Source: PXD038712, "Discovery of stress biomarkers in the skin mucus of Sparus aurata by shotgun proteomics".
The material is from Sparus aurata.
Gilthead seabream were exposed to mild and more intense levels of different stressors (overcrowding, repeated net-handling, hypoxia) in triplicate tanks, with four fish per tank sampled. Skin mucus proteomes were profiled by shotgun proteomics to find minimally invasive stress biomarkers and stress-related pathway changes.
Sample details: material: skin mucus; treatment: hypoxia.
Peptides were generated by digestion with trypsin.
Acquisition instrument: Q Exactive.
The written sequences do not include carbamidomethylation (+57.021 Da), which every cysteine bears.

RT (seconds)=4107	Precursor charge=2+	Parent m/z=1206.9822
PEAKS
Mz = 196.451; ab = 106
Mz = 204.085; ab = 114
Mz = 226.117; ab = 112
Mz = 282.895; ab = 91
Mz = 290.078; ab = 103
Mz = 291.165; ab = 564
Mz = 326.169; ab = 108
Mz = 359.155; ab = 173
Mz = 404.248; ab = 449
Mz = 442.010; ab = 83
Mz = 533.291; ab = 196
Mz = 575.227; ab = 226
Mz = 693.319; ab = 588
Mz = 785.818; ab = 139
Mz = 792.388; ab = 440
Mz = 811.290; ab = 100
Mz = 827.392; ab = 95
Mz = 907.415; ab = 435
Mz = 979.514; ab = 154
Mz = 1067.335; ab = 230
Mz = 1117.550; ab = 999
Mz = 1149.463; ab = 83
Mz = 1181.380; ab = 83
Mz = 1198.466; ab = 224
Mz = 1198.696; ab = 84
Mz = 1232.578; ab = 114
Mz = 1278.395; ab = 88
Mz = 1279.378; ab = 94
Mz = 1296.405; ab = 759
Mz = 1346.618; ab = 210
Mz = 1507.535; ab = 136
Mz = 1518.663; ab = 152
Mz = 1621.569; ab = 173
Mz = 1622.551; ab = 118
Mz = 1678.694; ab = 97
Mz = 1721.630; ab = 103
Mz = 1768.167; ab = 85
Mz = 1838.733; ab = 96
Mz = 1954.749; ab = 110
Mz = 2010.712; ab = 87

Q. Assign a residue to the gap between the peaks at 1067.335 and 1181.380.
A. Peak-to-peak difference 114.045; matches asparagine (N), residue mass 114.043.

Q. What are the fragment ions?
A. y3 = 291.165, y4 = 404.248, y5 = 533.291, y6 = 693.319, y7 = 792.388, y8 = 907.415, y10 = 1117.550, y11 = 1232.578, y12 = 1346.618, y14 = 1518.663, y15 = 1678.694, y16 = 1838.733, y20++ = 1149.463, b3 = 359.155, b5 = 575.227, b9 = 1067.335, b10 = 1181.380, b11 = 1296.405, b14 = 1621.569, b14++ = 811.290, b2-H2O = 226.117, b11-H2O = 1278.395, b11-NH3 = 1279.378, precursor-NH3++ = 1198.466, internal-CE = 290.078, internal-DPI = 326.169

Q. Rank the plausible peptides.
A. DKDTDCCGDNDPIDVCEIGSK
Assignment confidence: very high

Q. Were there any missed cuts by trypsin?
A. 1, on the C-terminal side of K2.

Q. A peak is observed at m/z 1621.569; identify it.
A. m/z 1621.569 is due to b14, that is, the first 14 residues (DKDTDCCGDNDPID), charge 1+.